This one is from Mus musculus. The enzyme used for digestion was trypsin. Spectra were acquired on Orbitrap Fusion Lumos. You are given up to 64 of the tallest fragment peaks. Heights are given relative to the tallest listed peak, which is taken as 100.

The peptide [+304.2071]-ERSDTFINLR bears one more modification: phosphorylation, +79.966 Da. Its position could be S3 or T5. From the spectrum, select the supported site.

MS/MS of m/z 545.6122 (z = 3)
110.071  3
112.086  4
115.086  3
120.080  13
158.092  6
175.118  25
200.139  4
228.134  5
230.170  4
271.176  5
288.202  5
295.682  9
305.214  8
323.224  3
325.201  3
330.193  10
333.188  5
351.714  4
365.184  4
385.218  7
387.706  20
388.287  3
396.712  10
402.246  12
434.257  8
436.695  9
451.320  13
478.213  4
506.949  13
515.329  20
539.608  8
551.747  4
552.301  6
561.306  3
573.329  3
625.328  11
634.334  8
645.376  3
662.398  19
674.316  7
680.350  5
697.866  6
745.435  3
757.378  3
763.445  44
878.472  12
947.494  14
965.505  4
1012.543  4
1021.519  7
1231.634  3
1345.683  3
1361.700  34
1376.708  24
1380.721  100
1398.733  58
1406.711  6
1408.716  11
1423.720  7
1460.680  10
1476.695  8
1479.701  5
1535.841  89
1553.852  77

Site assignment: S3 ([+304.2071]-ERS[+79.9663]DTFINLR). b4²⁺ at 436.695, y6 at 763.445 and y7 at 878.472 can be explained by S3 but not by T5.

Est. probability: 99%
Annotation:
y6	763.445
y1	175.118
y4	515.329
b4-H3PO4²⁺	387.706
y5	662.398
y8-H3PO4	947.494
immonium F	120.080
y7	878.472
y3	402.246
b8-H3PO4²⁺	625.328
b3-H3PO4²⁺	330.193
b2²⁺	295.682
b4²⁺	436.695
prec-H2O³⁺	539.608
b1	434.257
intact tag	305.214
y3-NH3	385.218
b8²⁺	674.316
y1-NH3	158.092
y9-H3PO4²⁺	552.301
y2-NH3	271.176
y2	288.202
b6-H2O²⁺	551.747
b5-H2O²⁺	478.213
immonium R-NH3	112.086
y5-NH3	645.376
b2-NH3	573.329
y6-H2O	745.435